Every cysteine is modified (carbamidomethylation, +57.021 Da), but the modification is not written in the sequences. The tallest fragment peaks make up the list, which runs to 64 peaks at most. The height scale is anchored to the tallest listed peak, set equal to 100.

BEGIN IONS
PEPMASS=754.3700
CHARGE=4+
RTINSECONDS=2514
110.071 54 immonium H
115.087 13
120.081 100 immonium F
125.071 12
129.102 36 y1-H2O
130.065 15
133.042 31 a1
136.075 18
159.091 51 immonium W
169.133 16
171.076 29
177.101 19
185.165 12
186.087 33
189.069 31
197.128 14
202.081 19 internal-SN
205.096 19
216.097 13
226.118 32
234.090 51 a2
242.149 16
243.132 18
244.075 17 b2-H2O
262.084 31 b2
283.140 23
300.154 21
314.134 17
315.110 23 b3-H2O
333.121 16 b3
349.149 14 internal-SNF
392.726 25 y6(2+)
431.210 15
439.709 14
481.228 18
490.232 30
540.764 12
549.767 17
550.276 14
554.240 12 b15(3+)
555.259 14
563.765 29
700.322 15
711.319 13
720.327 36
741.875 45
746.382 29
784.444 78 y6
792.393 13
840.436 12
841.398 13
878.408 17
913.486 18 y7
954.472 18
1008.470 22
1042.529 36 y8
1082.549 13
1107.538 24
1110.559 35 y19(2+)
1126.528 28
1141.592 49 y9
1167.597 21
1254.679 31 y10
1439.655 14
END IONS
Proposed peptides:
1. CTASNFLGTATHDFHVIVEEPPRWTK at M+1: leaning
2. CTASN[Deamidated]FLGTATHDFHVIVEEPPRWTK: doubtful
The 1 Da shift has two readings: isotope or deamidation.
Protein match: Neural cell adhesion molecule L1-like protein (CHL1, O00533); Residues: 310-335; Protein's organism: Homo sapiens; Observed mass: 3013.451 Da (M+1 peak)

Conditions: The sample was taken from Homo sapiens. Conditions of this sample: material: urine; clinical group: healthy; extract: protein fraction (ultrafiltration retentate, digested); fraction: fraction 7-9; method: LC-MS/MS, Q Exactive. MS/MS fragmentation: HCD.